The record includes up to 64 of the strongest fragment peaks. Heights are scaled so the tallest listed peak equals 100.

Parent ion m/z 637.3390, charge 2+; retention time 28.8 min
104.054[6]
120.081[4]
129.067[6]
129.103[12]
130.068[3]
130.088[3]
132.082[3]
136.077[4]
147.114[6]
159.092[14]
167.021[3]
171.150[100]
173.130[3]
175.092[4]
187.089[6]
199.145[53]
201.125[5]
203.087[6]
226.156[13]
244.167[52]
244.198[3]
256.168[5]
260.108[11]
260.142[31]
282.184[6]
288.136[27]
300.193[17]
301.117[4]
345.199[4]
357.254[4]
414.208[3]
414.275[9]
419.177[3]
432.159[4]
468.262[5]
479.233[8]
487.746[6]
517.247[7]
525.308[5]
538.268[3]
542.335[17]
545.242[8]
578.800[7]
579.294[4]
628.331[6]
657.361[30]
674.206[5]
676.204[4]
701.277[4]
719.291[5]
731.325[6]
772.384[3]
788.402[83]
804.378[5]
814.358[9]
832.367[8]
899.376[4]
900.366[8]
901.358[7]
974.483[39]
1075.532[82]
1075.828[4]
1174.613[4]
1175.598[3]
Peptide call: VVTWMDQGLPK
Match probability: 99%
Molecular formula: C58H92N14O16S; Calculated mass: 1272.6536 Da; Error: +7.7 ppm; Explained intensity: 81%; Observed mass: 1272.663 Da; Residues the ladder does not order: none
Peak labels: 104.05 [Imm-M], 129.10 [y1-H2O], 130.09 [y1-NH3], 147.11 [y1], 159.09 [Imm-W], 171.15 [a2], 173.13 [internal VT-CO], 199.15 [b2], 201.13 [internal VT], 226.16 [y2-H2O], 244.17 [y2], 260.14 [internal TW-CO], 282.18 [b3-H2O], 288.14 [internal TW], 300.19 [b3], 301.12 [internal DQG], 357.25 [y3], 414.28 [y4], 419.18 [internal TWM], 432.16 [internal MDQG], 468.26 [b4-H2O], 479.23 [y8-NH3²⁺], 487.75 [y8²⁺], 525.31 [y5-NH3], 538.27 [y9²⁺], 542.34 [y5], 578.80 [y10-H2O²⁺], 579.29 [y10-NH3²⁺], 628.33 [p-H2O²⁺], 657.36 [y6], 788.40 [y7], 974.48 [y8], 1075.53 [y9], 1174.61 [y10]

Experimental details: Experimental condition: material: cells; genotype: wild type; treatment: electron donor: ethanol; dose: 20 mM; medium: sulfate basal medium with cobalt and vitamin B12; time: mid-exponential phase. The digestion used trypsin. Instrument: Orbitrap Exploris 480 (fragmentation by HCD).